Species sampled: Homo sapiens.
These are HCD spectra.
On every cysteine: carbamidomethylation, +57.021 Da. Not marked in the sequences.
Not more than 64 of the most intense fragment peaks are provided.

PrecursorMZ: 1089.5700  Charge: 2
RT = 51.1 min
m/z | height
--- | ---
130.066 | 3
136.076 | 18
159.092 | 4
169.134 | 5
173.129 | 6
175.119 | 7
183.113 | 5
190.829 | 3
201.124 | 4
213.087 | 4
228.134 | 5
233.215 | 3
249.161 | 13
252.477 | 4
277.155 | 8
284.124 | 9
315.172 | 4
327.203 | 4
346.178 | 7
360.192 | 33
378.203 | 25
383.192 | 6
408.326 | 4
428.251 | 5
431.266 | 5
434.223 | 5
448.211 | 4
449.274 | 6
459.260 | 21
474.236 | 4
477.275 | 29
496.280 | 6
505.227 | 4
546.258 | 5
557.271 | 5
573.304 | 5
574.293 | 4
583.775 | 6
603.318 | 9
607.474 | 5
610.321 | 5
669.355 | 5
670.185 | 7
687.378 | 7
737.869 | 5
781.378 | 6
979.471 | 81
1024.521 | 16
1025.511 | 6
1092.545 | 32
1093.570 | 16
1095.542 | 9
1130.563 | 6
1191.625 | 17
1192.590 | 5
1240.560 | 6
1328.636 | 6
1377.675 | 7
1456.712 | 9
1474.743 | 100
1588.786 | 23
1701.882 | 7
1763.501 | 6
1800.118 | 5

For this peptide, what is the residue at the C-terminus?
K (lysine).

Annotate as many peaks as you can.
y4 434.223
y7 781.378
y9 979.471
y10 1092.545
y11 1191.625
y13 1377.675
y14 1474.743
y14^2 737.869
y15 1588.786
y16 1701.882
b2 277.155
b3 378.203
b4 477.275
y14-18 1456.712
y19-17^2 1024.521
b3-18 360.192
b4-18 459.260
b6-17 687.378
a2 249.161
a4 449.274
TV-28 internal 173.129
TV-18 internal 183.113
TV internal 201.124
LN internal 228.134
PGE internal 284.124
VLN internal 327.203
PGEV internal 383.192
TVLN internal 428.251
PGEVL internal 496.280
PTAFE internal 546.258
imm Y 136.076

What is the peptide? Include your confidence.
IYTVLNPGEVLPTAFEASEK
Confidence: confident, 99%
Alternative assignments: none close

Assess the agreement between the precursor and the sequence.
theoretical_mz=1089.5701; error=-0.1 ppm.

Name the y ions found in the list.
y4, y7, y9, y10, y11, y13, y14, y15 and y16.

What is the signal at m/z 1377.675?
The ion y13 gives the peak at m/z 1377.675; it corresponds to the last 13 residues (GEVLPTAFEASEK), charge 1+.